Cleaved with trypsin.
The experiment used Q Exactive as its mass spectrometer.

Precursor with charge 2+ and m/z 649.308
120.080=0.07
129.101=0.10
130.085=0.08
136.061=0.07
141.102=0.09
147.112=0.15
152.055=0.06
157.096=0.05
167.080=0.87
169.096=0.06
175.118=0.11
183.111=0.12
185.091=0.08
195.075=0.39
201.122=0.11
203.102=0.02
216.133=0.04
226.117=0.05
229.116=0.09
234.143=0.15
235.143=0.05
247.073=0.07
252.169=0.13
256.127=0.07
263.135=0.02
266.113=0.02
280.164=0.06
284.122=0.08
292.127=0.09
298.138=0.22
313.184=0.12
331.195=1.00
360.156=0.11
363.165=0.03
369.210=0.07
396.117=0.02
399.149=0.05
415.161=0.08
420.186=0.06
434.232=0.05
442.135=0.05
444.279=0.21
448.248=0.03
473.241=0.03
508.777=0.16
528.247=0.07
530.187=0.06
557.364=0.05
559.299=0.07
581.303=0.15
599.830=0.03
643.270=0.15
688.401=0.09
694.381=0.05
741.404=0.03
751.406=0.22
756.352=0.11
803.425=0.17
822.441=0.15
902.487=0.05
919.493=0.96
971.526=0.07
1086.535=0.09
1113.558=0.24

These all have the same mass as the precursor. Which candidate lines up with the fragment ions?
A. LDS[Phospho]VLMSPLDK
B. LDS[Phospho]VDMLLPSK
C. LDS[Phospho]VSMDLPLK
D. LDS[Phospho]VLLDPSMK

Option B. Count the b and y ions that match: 6 for A, 10 for B, 5 for C and 5 for D.

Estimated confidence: 99%
Marked peaks: 129.101 y1-H2O, 130.085 y1-NH3, 147.112 y1, 201.122 a2, 216.133 y2-H2O, 229.116 b2, 234.143 y2, 298.138 b3-H3PO4, 313.184 y3-H2O, 331.195 y3, 360.156 int. DML, 396.117 b3, 444.279 y4, 473.241 int. DMLL, 557.364 y5, 643.270 b6-H3PO4, 688.401 y6, 756.352 b7-H3PO4, 803.425 y7, 902.487 y8, 971.526 y9-H3PO4, 1086.535 y10-H3PO4